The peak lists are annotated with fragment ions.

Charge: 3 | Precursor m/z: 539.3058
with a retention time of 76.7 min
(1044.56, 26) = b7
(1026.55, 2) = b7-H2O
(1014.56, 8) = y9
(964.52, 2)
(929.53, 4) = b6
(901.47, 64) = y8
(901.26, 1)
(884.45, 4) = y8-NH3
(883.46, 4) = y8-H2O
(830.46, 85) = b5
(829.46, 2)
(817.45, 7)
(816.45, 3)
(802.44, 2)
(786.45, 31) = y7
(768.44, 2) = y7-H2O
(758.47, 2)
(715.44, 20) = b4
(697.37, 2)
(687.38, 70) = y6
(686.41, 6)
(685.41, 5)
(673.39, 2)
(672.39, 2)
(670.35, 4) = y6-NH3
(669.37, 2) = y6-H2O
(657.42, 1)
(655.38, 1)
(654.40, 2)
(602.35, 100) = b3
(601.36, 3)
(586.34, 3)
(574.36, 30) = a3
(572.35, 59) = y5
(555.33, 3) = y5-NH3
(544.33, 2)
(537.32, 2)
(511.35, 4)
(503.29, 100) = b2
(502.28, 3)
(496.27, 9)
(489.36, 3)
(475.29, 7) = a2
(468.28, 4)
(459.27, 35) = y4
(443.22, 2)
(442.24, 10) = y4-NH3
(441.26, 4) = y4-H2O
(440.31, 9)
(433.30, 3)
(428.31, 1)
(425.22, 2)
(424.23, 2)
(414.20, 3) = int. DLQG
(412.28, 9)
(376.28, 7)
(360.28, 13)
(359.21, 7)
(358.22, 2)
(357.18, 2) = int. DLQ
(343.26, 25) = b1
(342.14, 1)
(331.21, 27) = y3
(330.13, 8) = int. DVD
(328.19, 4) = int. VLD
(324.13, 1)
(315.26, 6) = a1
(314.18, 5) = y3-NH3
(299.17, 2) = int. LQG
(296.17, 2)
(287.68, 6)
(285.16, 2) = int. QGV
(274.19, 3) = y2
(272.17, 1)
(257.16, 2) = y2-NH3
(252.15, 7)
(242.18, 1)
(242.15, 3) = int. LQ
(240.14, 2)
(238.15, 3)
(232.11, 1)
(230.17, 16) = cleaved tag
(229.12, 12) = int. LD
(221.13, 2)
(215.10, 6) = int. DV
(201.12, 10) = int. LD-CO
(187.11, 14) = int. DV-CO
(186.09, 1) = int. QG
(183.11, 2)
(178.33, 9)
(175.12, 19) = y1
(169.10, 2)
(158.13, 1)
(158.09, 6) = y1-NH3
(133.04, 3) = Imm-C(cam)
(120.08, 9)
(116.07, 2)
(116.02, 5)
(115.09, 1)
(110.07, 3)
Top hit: (+229.16)-IC(+57.02)VLDVDLQGVR
Posterior probability: 0.99
Alternative assignments: none
Formula: C67[13C]4H123N18[15N]O21S; Mass error: -0.6 ppm; Intensity explained: 82%; Bond coverage: 11 of 11; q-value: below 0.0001; Protein's organism: Homo sapiens; Neutral mass: 1614.896 Da

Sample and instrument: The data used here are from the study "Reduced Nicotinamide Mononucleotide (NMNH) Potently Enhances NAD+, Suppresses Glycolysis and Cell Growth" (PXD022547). Origin (species): Homo sapiens. The sample: material: cultured cells. The digesting enzyme was trypsin. These are HCD spectra acquired on Orbitrap Fusion Lumos.